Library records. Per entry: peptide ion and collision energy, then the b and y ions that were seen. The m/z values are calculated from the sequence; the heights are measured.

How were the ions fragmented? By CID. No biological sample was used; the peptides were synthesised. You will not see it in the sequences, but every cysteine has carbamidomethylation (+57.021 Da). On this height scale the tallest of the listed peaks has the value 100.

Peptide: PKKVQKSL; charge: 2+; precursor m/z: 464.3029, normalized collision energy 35
<peaks>
219.134:15 y2
226.155:57 b2
227.163:4 b4++
347.229:22 y3
351.729:3 y6++
354.250:13 b3
355.240:100 b6++
398.756:64 b7++
415.777:35 y7++
453.318:16 b4
475.287:12 y4
574.356:28 y5
581.377:20 b5
702.451:96 y6
709.472:36 b6
830.546:11 y7
</peaks>

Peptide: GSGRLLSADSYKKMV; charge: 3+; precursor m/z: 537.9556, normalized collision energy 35
<peaks>
249.127:7 y2
253.162:2 y4++
292.679:3 b6++
334.694:5 y5++
336.195:3 b7++
358.183:10 b4
371.714:4 b8++
377.222:8 y3
378.210:53 y6++
429.227:7 b9++
435.723:13 y7++
471.267:18 b5
472.743:10 b10++
505.317:100 y4
514.758:21 y9++
554.275:2 b11++
571.300:3 y10++
584.352:21 b6
618.323:5 b12++
627.842:3 y11++
668.380:12 y5
671.383:11 b7
682.370:52 b13++
734.403:6 y13++
742.421:13 b8
747.890:42 b14++
755.412:9 y6
777.919:2 y14++
857.448:39 b9
870.439:11 y7
941.476:3 y8
944.480:5 b10
1028.508:3 y9
1107.543:7 b11
1235.638:2 b12
</peaks>

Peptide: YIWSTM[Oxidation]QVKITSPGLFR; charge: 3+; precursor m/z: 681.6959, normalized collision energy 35
<peaks>
277.155:9 b2
295.176:1 y5++
463.234:2 b3
492.293:1 y4
509.806:5 y9++
550.266:1 b4
577.289:3 b9++
589.346:23 y5
633.831:3 b10++
676.378:4 y6
696.887:2 y12++
727.871:3 b12++
747.411:5 y13++
777.425:5 y7
790.927:17 y14++
883.967:100 y15++
890.509:2 y8
934.984:2 b16++
940.509:1 y16++
1025.476:3 b8
</peaks>

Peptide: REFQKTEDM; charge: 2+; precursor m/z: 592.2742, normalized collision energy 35
<peaks>
265.085:9 y2
286.151:4 b2
376.168:2 y6++
394.128:6 y3
395.714:4 b6++
433.219:11 b3
460.235:25 b7++
495.176:61 y4
517.749:100 b8++
561.278:39 b4
623.271:8 y5
689.373:47 b5
790.421:9 b6
898.398:1 y7
919.463:7 b7
1027.440:2 y8
1034.490:2 b8
</peaks>

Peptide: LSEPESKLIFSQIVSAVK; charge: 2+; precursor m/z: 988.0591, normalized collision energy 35
<peaks>
317.218:1 y3
404.250:8 y4
503.319:6 y5
556.261:3 b5
616.403:5 y6
643.293:3 b6
666.916:2 y12++
680.361:4 b12++
710.432:8 y13++
736.903:3 b13++
744.461:5 y7
771.388:11 b7
774.953:2 y14++
786.438:2 b14++
823.480:100 y15++
829.954:2 b15++
831.493:23 y8
865.472:3 b16++
884.472:18 b8
888.001:10 y16++
915.006:3 b17++
931.517:10 y17++
978.562:53 y9
997.556:9 b9
1091.646:44 y10
1144.625:12 b10
1204.730:45 y11
1231.657:5 b11
1332.825:9 y12
1359.715:5 b12
1419.857:11 y13
1472.800:5 b13
1548.900:2 y14
1571.868:8 b14
1645.952:5 y15
1658.900:2 b15
1729.937:3 b16
1829.005:3 b17
</peaks>

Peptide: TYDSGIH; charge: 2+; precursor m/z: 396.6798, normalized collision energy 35
<peaks>
156.077:2 y1
265.118:37 b2
326.182:2 y3
346.156:2 y6++
380.145:7 b3
413.214:8 y4
528.241:100 y5
691.305:3 y6
</peaks>

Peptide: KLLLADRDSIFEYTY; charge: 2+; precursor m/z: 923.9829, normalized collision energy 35
<peaks>
283.129:2 y2
355.270:2 b3
446.192:4 y3
468.354:3 b4
539.392:6 b5
563.335:3 b10++
575.235:2 y4
636.869:9 b11++
654.419:10 b6
701.390:31 b12++
722.303:5 y5
746.851:1 y12++
782.922:83 b13++
810.520:9 b7
833.446:100 b14++
835.387:3 y6
1012.579:6 b9
1125.663:39 b10
1193.547:13 y9
1272.731:26 b11
1308.574:6 y10
1379.611:9 y11
1401.774:25 b12
1492.695:6 y12
1564.837:7 b13
1605.780:6 y13
1718.864:3 y14
</peaks>

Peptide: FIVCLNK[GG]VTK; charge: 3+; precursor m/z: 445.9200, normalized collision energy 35
<peaks>
248.160:2 y2
261.160:10 b2
347.229:3 y3
408.751:1 y6++
488.766:7 y7++
520.259:2 b4
538.300:100 y8++
589.367:2 y4
594.842:7 y9++
703.410:2 y5
816.494:3 y6
</peaks>

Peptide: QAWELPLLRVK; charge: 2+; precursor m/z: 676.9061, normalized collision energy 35
<peaks>
386.182:6 b3
402.282:10 y3
484.319:2 y8++
515.366:14 y4
554.319:1 b9++
577.358:29 y9++
603.853:12 b10++
612.877:5 y10++
628.309:12 b5
725.503:100 y6
838.587:31 y7
951.530:2 b8
967.630:18 y8
1107.631:2 b9
1153.709:16 y9
1206.699:4 b10
1224.746:1 y10
</peaks>

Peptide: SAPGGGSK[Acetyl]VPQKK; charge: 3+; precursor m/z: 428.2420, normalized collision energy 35
<peaks>
147.113:4 y1
159.076:6 b2
275.208:9 y2
300.197:6 y5++
342.669:15 b8++
370.172:2 b5
385.250:2 y6++
457.277:2 y8++
485.788:2 y9++
514.226:4 b7
562.825:100 y11++
568.807:4 b12++
598.343:2 y12++
599.388:2 y5
684.331:4 b8
</peaks>

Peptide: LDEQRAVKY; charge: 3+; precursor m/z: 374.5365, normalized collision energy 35
<peaks>
182.081:2 y1
229.118:11 b2
318.695:2 y5++
358.161:2 b3
382.724:8 y6++
447.246:43 y7++
480.282:6 y4
504.759:100 y8++
</peaks>